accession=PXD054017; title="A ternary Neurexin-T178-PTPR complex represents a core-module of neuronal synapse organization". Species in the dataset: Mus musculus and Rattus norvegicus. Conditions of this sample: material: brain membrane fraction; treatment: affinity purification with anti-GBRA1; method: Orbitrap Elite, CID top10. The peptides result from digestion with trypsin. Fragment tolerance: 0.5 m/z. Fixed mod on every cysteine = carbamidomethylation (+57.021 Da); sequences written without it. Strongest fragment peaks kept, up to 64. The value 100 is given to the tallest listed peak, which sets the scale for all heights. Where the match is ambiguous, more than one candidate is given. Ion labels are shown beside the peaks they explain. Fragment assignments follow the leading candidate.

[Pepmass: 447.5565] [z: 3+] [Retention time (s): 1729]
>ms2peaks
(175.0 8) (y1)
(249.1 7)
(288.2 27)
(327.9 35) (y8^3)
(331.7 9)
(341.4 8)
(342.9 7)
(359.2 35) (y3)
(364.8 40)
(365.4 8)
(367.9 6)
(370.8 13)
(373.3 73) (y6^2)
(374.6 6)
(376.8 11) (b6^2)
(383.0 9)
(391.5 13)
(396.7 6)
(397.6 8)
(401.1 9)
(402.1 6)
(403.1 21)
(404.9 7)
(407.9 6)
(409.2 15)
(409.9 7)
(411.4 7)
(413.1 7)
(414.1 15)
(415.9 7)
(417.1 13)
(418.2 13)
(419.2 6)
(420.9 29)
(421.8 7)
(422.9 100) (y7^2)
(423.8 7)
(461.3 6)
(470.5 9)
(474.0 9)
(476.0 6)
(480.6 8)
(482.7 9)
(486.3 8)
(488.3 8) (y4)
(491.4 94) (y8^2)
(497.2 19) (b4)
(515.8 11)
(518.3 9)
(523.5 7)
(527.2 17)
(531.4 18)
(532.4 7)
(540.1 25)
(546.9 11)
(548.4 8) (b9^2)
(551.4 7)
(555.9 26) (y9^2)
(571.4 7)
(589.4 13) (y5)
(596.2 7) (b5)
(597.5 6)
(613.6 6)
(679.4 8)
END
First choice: [Formyl]-SDEHVRTELAR [fair, 70%] / S[Formyl]DEHVRTELAR [speculative, 20%]
Organism: Mus musculus; Precursor neutral mass: 1339.648 Da